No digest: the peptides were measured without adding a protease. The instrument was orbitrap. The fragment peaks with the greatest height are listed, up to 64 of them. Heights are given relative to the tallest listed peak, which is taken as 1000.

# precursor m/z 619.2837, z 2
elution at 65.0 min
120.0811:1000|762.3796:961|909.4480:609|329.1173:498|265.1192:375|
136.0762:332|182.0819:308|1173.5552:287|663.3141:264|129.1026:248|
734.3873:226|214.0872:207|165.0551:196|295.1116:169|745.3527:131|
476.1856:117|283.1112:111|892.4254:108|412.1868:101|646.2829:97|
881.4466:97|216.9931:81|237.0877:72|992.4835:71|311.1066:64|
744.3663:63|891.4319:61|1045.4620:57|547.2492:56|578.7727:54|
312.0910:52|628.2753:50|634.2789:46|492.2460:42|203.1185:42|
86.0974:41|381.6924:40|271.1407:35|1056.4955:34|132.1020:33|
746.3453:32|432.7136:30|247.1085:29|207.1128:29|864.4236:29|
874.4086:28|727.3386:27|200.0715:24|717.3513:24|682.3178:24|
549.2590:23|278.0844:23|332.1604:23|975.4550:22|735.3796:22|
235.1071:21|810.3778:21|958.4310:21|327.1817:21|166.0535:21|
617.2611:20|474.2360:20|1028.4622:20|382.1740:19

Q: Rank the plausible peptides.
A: KSFEGNVFM[Oxidation]Y
Conf.: secure
Alternative assignments: n/a

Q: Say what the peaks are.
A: 182.0819 y1, 329.1173 y2, 476.1856 y3, 492.2460 b4, 663.3141 b6, 332.1604 b6(2+), 762.3796 b7, 381.6924 b7(2+), 909.4480 b8, 1056.4955 b9, 265.1192 y2-CH4SO, 311.1066 y2-H2O, 412.1868 y3-CH4SO, 682.3178 y6-CH4SO, 958.4310 y8-CH4SO, 1045.4620 y9-CH4SO, 474.2360 b4-H2O, 646.2829 b6-NH3, 744.3663 b7-H2O, 745.3527 b7-NH3, 891.4319 b8-H2O, 892.4254 b8-NH3, 992.4835 b9-CH4SO, 734.3873 a7, 207.1128 int(SF-CO), 235.1071 int(SF), 271.1407 int(GNV), 295.1116 int(FM[Oxidation]), 120.0811 Imm-F, 136.0762 Imm-Y

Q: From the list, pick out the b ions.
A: b4, b6, b7, b8 and b9.

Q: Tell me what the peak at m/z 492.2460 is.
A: The ion at m/z 492.2460 is b4, corresponding to the first 4 residues (KSFE), charge 1+.